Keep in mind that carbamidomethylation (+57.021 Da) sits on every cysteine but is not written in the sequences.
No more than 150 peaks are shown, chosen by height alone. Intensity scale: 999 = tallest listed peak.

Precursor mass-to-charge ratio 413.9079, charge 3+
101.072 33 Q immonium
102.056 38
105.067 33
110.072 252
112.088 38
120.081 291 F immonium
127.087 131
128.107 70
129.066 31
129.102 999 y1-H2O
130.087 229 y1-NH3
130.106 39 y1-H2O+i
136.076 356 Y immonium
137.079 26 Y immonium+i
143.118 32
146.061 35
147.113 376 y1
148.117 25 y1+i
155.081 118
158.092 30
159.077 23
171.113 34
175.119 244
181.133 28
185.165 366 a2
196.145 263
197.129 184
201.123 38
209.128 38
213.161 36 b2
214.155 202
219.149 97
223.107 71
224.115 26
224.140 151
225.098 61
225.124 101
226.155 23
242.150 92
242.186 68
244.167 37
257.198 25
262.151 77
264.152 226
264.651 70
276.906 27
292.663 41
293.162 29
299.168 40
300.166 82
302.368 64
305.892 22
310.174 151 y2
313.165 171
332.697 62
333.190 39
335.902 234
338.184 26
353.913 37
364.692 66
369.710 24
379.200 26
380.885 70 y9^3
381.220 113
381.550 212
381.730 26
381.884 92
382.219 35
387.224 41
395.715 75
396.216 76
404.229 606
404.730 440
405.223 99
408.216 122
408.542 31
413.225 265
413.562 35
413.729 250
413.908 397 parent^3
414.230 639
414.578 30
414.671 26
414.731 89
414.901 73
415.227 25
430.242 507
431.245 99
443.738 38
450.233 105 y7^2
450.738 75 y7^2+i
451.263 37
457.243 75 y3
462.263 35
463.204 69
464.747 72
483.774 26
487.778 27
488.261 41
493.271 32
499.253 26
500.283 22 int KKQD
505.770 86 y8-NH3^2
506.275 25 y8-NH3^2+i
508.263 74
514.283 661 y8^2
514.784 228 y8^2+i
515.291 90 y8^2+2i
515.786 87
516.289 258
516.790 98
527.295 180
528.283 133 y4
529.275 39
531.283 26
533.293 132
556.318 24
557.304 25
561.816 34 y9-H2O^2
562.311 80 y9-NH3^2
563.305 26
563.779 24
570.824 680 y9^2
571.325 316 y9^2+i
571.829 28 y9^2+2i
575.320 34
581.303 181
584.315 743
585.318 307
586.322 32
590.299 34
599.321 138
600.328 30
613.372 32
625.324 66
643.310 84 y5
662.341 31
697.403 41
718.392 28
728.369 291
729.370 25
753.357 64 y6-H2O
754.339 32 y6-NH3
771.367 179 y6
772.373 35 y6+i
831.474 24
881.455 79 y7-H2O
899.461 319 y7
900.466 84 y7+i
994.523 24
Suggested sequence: VLKKQDAFYK (prob. 99%)
Chemical formula: C59H94N14O15
Calculated monoisotopic mass: 1238.7023 Da
Precursor mass error: -0.4 ppm
Bonds covered: 9 of 9
Taxon: Homo sapiens
Residues the ladder does not order: none

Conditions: Species of origin: Homo sapiens. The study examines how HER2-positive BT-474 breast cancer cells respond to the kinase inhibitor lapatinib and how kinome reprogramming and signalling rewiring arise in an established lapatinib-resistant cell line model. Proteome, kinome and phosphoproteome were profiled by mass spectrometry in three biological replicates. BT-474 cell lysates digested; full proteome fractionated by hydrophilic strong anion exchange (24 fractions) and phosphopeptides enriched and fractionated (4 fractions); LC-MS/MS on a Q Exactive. Sample details: material: cultured breast cancer cells. Cleavage enzyme: trypsin. Fragmentation type: HCD.